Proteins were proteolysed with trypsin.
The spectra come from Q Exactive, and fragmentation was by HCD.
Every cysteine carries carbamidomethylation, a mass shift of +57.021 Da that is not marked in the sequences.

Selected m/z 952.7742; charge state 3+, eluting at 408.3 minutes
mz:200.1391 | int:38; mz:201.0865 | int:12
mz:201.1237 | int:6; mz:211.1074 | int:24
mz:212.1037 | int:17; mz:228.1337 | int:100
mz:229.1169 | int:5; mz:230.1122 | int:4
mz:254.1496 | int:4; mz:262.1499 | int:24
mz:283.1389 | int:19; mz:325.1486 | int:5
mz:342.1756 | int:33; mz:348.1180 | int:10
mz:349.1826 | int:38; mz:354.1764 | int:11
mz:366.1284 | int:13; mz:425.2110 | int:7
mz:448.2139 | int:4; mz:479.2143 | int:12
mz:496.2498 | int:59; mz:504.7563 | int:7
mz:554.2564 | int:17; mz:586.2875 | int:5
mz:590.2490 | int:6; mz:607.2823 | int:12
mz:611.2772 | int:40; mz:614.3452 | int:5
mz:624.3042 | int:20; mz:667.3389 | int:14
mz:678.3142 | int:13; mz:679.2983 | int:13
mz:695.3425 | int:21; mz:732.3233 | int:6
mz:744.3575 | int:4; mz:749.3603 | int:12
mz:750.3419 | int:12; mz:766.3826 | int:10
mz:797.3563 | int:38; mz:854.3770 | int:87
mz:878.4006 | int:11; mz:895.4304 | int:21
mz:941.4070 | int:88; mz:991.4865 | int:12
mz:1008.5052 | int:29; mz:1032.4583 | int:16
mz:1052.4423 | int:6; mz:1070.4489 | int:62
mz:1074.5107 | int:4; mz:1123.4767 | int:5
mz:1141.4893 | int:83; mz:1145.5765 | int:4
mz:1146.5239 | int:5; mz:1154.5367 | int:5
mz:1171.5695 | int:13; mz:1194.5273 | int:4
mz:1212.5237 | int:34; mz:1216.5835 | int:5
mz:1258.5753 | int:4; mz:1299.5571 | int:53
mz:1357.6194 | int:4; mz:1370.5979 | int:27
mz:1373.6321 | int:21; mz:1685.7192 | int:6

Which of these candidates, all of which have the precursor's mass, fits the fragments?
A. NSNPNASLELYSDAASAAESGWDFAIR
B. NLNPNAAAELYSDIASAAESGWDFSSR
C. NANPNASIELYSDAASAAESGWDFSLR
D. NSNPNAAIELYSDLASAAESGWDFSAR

B

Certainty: almost certain
Identified fragments: 200.14 = a2, 201.09 = internal AE, 201.12 = internal DI-CO, 211.11 = b2-NH3, 212.10 = internal NP, 228.13 = b2, 229.12 = internal DI, 230.11 = internal ASA, 262.15 = y2, 283.14 = internal PNA, 325.15 = b3-NH3, 342.18 = b3, 348.12 = internal YSD-H2O, 349.18 = y3, 354.18 = internal PNAA, 366.13 = internal YSD, 425.21 = internal PNAAA, 479.21 = internal LYSD, 496.25 = y4, 554.26 = internal PNAAAE, 607.28 = b6-NH3, 611.28 = y5, 624.30 = b6, 678.31 = b7-NH3, 695.34 = b7, 749.36 = b8-NH3, 766.38 = b8, 797.36 = y6, 854.38 = y7, 878.40 = b9-NH3, 895.43 = b9, 941.41 = y8, 991.49 = b10-NH3, 1008.51 = b10, 1052.44 = y9-H2O, 1070.45 = y9, 1123.48 = y10-H2O, 1141.49 = y10, 1154.54 = b11-NH3, 1171.57 = b11, 1212.52 = y11, 1299.56 = y12, 1370.60 = y13, 1373.63 = b13, 1685.72 = y16